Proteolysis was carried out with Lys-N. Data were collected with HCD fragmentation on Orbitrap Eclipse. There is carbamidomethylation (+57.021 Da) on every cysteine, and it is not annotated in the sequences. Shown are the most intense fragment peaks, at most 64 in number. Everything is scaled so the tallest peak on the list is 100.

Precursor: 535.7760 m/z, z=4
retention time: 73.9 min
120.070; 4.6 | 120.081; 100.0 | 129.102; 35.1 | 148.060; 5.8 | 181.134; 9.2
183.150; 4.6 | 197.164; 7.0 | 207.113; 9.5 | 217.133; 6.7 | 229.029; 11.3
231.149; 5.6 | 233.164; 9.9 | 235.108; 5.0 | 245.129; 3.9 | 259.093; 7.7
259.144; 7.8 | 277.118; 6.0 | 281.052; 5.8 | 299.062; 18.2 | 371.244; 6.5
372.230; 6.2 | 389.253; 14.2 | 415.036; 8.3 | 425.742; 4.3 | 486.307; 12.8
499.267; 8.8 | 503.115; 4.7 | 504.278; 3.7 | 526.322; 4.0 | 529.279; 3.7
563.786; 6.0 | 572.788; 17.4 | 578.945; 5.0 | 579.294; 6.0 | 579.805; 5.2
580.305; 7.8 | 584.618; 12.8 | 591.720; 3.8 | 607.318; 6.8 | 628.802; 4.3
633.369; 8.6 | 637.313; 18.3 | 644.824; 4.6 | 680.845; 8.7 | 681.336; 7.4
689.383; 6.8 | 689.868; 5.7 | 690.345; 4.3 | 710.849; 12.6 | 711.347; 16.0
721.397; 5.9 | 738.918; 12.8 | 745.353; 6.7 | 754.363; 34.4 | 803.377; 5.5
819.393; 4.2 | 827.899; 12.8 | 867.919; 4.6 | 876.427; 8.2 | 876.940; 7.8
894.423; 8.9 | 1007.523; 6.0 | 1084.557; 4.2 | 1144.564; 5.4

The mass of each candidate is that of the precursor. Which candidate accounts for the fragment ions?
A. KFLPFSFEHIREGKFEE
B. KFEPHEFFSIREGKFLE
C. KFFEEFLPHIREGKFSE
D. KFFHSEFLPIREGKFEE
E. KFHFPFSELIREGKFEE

Select A (KFLPFSFEHIREGKFEE). b and y ion matches: 14 for A, 2 for B, 2 for C, 3 for D and 3 for E.

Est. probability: 99%
Assigned peaks: immonium F at 120.081 | y1 at 148.060 | internal FS-CO at 207.113 | internal PF-CO at 217.133 | internal FS at 235.108 | internal PF at 245.129 | y2-H2O at 259.093 | b2-NH3 at 259.144 | internal FE at 277.118 | b3-H2O at 371.244 | b3-NH3 at 372.230 | b3 at 389.253 | b4 at 486.307 | y9-H2O++ at 563.786 | y9++ at 572.788 | y14+++ at 584.618 | y10-NH3++ at 628.802 | b5 at 633.369 | y10++ at 637.313 | y11++ at 710.849 | y11++ isotope at 711.347 | y12-H2O++ at 745.353 | y12++ at 754.363 | y13-NH3++ at 819.393 | y13++ at 827.899 | y14-NH3++ at 867.919 | y14++ at 876.427 | y7 at 894.423 | y8 at 1007.523 | y9 at 1144.564